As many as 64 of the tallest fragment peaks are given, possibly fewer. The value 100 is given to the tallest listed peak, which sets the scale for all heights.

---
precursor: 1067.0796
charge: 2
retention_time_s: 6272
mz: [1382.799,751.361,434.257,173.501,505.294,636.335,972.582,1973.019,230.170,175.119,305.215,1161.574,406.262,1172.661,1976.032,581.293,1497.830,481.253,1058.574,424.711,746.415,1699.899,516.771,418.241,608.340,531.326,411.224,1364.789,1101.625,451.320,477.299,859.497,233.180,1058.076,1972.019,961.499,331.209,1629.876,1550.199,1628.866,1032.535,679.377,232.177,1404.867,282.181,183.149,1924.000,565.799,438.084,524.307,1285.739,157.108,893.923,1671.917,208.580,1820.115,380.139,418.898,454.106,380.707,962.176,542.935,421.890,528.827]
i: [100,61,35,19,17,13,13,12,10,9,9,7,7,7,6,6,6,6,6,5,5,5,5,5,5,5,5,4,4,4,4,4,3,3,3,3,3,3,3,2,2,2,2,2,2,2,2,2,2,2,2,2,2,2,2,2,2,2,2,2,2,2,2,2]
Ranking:
* (tmtpro)-EAMDPIAELLSQLSGVR (confident)
PTMs: a TMTpro tag on the N-terminus; Elemental formula: C86[13C]7H158N22[15N]2O30S; Monoisotopic mass: 2132.1472 Da; Precursor mass error: -1.2 ppm; Bonds covered: 14 of 16; Order taken from the database: S11-Q12, G15-V16
Ions assigned: 1382.799 y13, 751.361 b4, 434.257 b1, 505.294 b2, 636.335 b3, 972.582 y9, 175.119 y1, 305.215 tag ion, 1161.574 b8, 406.262 a1, 1172.661 y11, 1497.830 y14, 1058.574 prec-NH3^2+, 746.415 y7, 1699.899 y16, 418.241 y4, 608.340 a3, 531.326 y5, 411.224 int(PIAE), 1364.789 y13-H2O, 1101.625 y10, 477.299 a2, 859.497 y8, 1058.076 prec-H2O^2+, 961.499 b6, 331.209 y3, 1629.876 y15 isotope, 1628.866 y15, 1032.535 b7, 282.181 int(PIA), 524.307 int(PIAEL), 1285.739 y12, 157.108 y1-H2O

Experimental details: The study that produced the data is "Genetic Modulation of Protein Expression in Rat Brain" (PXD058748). The biological material was derived from Rattus norvegicus. Experimental condition: material: whole brain. The proteins underwent trypsin digestion. The peptide ions were fragmented by HCD; the mass spectrometer was Orbitrap Fusion.